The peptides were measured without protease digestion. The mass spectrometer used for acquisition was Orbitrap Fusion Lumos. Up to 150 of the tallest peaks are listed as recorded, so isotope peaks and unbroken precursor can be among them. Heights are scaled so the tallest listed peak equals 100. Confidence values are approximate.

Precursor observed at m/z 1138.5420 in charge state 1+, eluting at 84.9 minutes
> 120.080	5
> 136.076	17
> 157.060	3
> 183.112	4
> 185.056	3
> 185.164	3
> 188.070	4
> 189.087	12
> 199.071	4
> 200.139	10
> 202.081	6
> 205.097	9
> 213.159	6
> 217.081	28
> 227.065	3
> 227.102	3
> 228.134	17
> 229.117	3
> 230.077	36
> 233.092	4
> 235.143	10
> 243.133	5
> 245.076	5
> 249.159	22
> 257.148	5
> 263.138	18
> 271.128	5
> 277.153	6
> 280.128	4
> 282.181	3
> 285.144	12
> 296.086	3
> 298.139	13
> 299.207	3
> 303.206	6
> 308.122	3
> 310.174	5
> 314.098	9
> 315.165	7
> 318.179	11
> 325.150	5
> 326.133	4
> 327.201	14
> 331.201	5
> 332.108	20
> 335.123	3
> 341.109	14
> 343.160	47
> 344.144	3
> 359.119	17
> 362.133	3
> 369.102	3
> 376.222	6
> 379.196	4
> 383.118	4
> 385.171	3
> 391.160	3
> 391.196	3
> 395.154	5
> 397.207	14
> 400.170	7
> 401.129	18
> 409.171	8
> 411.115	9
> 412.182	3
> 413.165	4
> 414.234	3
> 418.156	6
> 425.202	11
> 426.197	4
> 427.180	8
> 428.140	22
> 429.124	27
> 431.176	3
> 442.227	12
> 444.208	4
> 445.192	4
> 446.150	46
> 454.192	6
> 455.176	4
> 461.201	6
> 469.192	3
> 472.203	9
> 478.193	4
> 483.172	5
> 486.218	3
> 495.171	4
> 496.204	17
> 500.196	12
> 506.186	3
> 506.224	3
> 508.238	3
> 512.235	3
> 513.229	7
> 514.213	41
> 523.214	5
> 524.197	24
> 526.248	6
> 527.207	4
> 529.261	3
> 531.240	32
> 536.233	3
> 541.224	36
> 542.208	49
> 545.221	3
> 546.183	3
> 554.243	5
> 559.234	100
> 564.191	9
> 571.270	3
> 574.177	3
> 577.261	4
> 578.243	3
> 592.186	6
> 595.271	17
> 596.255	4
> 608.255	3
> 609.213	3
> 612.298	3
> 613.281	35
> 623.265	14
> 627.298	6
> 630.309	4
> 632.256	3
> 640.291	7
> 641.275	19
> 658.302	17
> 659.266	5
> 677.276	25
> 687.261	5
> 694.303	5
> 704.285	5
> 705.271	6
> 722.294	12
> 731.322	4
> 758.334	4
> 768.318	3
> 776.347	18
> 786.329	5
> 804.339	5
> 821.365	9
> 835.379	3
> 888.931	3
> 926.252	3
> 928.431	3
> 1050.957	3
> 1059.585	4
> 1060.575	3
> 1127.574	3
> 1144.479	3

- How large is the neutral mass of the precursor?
  1137.535 Da, i.e. (m/z − 1.00728) × 1.

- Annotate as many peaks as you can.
  205.097 y1 +W, 318.179 y2 +I, 217.081 b2 +SE, 332.108 b3 +D, 446.150 b4 +N, 559.234 b5 +L, 658.302 b6 +V, 821.365 b7 +Y, 428.140 b4-H2O, 429.124 b4-NH3, 541.224 b5-H2O, 542.208 b5-NH3, 640.291 b6-H2O, 641.275 b6-NH3, 804.339 b7-NH3, 189.087 a2, 418.156 a4, 531.240 a5, 630.309 a6, 327.201 NLV internal, 341.109 EDN-H2O internal, 343.160 DNL internal, 359.119 EDN internal, 376.222 LVY internal, 442.227 DNLV internal, 472.203 EDNL internal, 136.076 immonium Y

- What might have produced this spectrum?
  SEDNLVYIW
Probability correct: 0.99

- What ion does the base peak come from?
  The peak at m/z 559.234 belongs to b5, i.e. the first 5 residues (SEDNL), charge 1+.

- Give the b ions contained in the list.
  b2, b3, b4, b5, b6 and b7.

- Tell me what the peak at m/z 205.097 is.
  The signal at m/z 205.097 is annotated y1: the last residue (W), charge 1+.

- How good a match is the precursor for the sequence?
  m/z (calc) = 1138.5415; error = +0.4 ppm.